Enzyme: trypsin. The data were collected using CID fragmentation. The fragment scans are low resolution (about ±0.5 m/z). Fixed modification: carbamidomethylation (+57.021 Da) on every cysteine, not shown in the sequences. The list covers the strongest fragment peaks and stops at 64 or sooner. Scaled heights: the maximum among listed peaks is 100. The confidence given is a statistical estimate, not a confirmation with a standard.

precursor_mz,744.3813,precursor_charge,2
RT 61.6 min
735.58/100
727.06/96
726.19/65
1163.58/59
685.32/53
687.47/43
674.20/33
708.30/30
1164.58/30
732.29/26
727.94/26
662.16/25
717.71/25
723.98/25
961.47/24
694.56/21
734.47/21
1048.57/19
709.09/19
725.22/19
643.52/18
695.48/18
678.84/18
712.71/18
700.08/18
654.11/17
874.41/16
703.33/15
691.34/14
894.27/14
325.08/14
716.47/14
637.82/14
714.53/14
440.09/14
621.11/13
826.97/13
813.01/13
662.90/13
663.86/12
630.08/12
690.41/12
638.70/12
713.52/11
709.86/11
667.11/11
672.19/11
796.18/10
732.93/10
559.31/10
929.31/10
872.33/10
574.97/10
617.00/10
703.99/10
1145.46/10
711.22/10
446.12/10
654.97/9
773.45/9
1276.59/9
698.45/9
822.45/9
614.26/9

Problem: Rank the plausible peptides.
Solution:
#1 NPIDSSTVDLLEGK - very strong, 99%

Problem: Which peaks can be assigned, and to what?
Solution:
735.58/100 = parent-H2O++
727.06/96 = unknown
726.19/65 = unknown
1163.58/59 = y11
685.32/53 = unknown
687.47/43 = y13++
674.20/33 = y6
708.30/30 = unknown
1164.58/30 = y11 13C
732.29/26 = unknown
727.94/26 = unknown
662.16/25 = unknown
717.71/25 = unknown
723.98/25 = unknown
961.47/24 = y9
694.56/21 = unknown
734.47/21 = unknown
1048.57/19 = y10
709.09/19 = unknown
725.22/19 = unknown
643.52/18 = unknown
695.48/18 = unknown
678.84/18 = unknown
712.71/18 = unknown
700.08/18 = unknown
654.11/17 = unknown
874.41/16 = y8
703.33/15 = unknown
691.34/14 = unknown
894.27/14 = unknown
325.08/14 = b3
716.47/14 = unknown
637.82/14 = unknown
714.53/14 = unknown
440.09/14 = b4
621.11/13 = unknown
826.97/13 = unknown
813.01/13 = unknown
662.90/13 = unknown
663.86/12 = unknown
630.08/12 = unknown
690.41/12 = unknown
638.70/12 = unknown
713.52/11 = unknown
709.86/11 = unknown
667.11/11 = unknown
672.19/11 = unknown
796.18/10 = unknown
732.93/10 = unknown
559.31/10 = y5
929.31/10 = b9
872.33/10 = unknown
574.97/10 = unknown
617.00/10 = unknown
703.99/10 = unknown
1145.46/10 = unknown
711.22/10 = unknown
446.12/10 = y4
654.97/9 = unknown
773.45/9 = y7
1276.59/9 = y12
698.45/9 = unknown
822.45/9 = unknown
614.26/9 = b6

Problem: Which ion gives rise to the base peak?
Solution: m/z 735.58, ion parent-H2O++, the whole peptide after loss of water.

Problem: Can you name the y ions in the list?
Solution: y4, y5, y6, y7, y8, y9, y10, y11, y12 and y13.

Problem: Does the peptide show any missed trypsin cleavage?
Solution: The peptide contains none.

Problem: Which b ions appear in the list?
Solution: b3, b4, b6 and b9.